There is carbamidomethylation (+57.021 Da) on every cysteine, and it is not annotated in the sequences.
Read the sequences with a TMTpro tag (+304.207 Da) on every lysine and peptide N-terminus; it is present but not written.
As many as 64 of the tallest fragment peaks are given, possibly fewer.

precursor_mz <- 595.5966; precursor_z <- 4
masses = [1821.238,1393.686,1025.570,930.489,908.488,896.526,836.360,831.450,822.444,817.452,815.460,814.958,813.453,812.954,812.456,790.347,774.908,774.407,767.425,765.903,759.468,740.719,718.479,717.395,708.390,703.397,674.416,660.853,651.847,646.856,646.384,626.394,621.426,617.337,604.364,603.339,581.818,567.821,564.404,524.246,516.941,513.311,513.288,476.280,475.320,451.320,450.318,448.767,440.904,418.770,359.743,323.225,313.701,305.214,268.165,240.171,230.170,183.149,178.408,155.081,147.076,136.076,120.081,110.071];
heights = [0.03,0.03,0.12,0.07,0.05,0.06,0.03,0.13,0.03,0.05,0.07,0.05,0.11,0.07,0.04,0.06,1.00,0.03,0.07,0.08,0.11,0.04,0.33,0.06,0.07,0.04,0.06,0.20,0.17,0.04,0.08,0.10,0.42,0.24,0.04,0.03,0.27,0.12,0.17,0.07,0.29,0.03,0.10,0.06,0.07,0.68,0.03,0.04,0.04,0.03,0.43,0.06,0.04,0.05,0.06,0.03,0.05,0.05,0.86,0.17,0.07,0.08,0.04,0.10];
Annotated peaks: 451.320 = y_1 +K; 564.404 = y_2 +I; 621.426 = y_3 +G; 718.479 = y_4 +P; 359.743 = y_4++; 476.280 = b_2 +NG; 646.384 = b_4 +IG; 759.468 = b_5 +I; 896.526 = b_6 +H; 448.767 = b_6++; 1025.570 = b_7 +E; 513.288 = b_7++; 581.818 = b_8++ +H; 617.337 = b_9++ +A; 660.853 = b_10++ +S; 440.904 = b_10+++; 717.395 = b_11++ +I; 774.908 = b_12++ +D; 516.941 = b_12+++; 831.450 = b_13++ +L; 908.488 = b_15++ +PG; 651.847 = b_10-H2O++; 708.390 = b_11-H2O++; 765.903 = b_12-H2O++; 822.444 = b_13-H2O++; 155.081 = internal PG; 268.165 = internal LPG; 110.071 = H immonium; 305.214 = tag ion
Assignment: NGIGIHEHASIDLPGIK (confident, 99%)
PTMs: only the fixed ones; Elemental formula: C94[13C]14H177N25[15N]4O30; Calculated mass: 2378.3567 Da; Error: +0.2 ppm; Share of listed intensity explained: 67%; Bond coverage: 14 of 16; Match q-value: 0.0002; Protein match: DNA damage-binding protein 1 (DDB1, Q16531); Taxon: Homo sapiens; Neutral mass: 2378.357 Da; Residues whose order the peaks leave open: N1-G2, I3-G4

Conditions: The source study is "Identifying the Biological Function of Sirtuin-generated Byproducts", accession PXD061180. Material from Homo sapiens was analysed. Proteins were cut into peptides with trypsin. Acquired on Orbitrap Fusion Lumos with HCD.